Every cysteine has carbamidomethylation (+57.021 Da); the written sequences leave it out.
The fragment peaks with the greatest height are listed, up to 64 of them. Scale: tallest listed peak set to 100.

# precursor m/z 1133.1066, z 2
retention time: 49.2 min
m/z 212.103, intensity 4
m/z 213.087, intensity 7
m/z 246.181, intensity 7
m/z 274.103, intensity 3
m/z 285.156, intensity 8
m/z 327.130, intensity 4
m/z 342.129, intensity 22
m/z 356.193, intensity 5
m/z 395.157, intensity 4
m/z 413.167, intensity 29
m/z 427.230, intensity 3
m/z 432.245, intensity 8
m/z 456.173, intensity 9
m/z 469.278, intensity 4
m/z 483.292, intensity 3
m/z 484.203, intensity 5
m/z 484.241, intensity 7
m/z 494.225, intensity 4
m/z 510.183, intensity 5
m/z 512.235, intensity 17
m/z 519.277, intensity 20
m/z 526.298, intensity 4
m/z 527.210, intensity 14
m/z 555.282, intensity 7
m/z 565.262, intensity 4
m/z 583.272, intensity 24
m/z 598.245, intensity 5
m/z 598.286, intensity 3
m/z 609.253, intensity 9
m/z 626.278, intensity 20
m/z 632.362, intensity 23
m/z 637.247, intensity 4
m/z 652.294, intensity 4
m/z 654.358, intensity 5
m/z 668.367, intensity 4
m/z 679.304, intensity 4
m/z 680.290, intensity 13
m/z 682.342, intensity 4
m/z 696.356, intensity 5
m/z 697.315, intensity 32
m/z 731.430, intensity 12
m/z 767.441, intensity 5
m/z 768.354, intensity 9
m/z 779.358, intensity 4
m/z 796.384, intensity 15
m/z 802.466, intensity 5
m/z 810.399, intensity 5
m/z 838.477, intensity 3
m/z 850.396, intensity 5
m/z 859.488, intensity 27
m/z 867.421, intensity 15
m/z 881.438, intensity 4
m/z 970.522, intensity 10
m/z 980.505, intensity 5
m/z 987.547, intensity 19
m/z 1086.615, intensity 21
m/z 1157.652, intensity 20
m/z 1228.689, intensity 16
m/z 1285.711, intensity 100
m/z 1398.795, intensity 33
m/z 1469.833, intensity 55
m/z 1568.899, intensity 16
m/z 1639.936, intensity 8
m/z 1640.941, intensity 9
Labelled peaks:
212.10: int. NP
213.09: int. PD
246.18: y2
274.10: int. SGE
285.16: b3
327.13: int. NPD
342.13: int. PDE
356.19: int. AVQG
413.17: int. PDEA
432.25: y4
456.17: int. NPDE
512.24: int. PDEAV
519.28: y5
583.27: int. PDEAVA
598.29: a6
609.25: b6-NH3
626.28: b6
632.36: y6
679.30: b7-H2O
680.29: b7-NH3
697.32: b7
731.43: y7
779.36: b8-NH3
796.38: b8
802.47: y8
850.40: b9-NH3
859.49: y9
867.42: b9
970.52: y10-NH3
980.51: b10
987.55: y10
1086.62: y11
1157.65: y12
1228.69: y13
1285.71: y14
1398.80: y15
1469.83: y16
1568.90: y17
1639.94: y18
1640.94: y18 iso1
Rank 1: AVNPDEAVAIGAAVQGAVLSGEVK
Assignment confidence: confident, 99%
Competing matches: -
Modified residues: none
Formula: C98H165N27O34
Monoisotopic mass: 2264.2012 Da
Backbone bonds with an ion: 17 of 23
Observed mass: 2264.199 Da

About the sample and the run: The biological source of the sample is Thermochaetoides thermophila. The sample: material: purified mitochondrial complex I. The peptides result from digestion with trypsin. The spectra come from Orbitrap Fusion Lumos, and fragmentation was by HCD.